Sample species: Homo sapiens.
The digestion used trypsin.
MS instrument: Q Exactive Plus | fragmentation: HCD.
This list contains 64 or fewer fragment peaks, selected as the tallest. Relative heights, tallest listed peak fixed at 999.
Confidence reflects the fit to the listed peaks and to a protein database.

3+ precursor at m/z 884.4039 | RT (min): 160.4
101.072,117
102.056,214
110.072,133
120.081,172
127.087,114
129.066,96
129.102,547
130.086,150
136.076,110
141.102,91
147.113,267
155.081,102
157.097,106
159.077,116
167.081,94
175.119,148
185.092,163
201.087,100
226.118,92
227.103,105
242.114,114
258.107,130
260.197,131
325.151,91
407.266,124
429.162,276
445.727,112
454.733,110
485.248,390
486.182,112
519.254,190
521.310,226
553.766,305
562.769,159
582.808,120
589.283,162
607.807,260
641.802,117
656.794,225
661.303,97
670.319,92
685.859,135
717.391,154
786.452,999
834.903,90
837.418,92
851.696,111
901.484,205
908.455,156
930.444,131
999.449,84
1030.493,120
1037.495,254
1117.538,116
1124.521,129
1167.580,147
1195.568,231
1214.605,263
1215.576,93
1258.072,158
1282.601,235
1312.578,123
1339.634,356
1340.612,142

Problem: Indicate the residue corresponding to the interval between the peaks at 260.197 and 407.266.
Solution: The interval measures 147.069 and matches phenylalanine (F), residue mass 147.068.

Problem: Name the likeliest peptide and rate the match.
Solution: AGEARPGPTAESASGPSEDPS[Phospho]VNFLK - 99%

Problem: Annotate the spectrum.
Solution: {"a2": 101.07, "E immonium": 102.06, "F immonium": 120.08, "int(PG-CO)": 127.09, "b2": 129.07, "y1-H2O": 129.10, "y1-NH3": 130.09, "y1": 147.11, "int(PG)": 155.08, "int(PS-CO)": 157.10, "int(SA)": 159.08, "int(PS-H2O)": 167.08, "int(PS)": 185.09, "int(EA)": 201.09, "int(SGP)": 242.11, "b3": 258.11, "y2": 260.20, "y3": 407.27, "int(PSED)": 429.16, "b10-H2O^2+": 445.73, "b10^2+": 454.73, "b5": 485.25, "b11^2+": 519.25, "y4": 521.31, "b12-H2O^2+": 553.77, "b12^2+": 562.77, "b13-H2O^2+": 589.28, "y11-H3PO4^2+": 607.81, "b14^2+": 641.80, "y11^2+": 656.79, "b15-H2O^2+": 661.30, "b15^2+": 670.32, "y7-H3PO4": 786.45, "b9": 837.42, "y8-H3PO4": 901.48, "b10": 908.46, "y8": 999.45, "b11": 1037.50, "y10-H3PO4": 1117.54, "b12": 1124.52, "a13": 1167.58, "b13": 1195.57, "y11-H3PO4": 1214.61, "b14": 1282.60, "y11": 1312.58, "b15": 1339.63}

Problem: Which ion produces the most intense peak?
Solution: The peak at m/z 786.452 belongs to y7-H3PO4, i.e. the last 7 residues (PSVNFLK), charge 1+ after loss of phosphoric acid.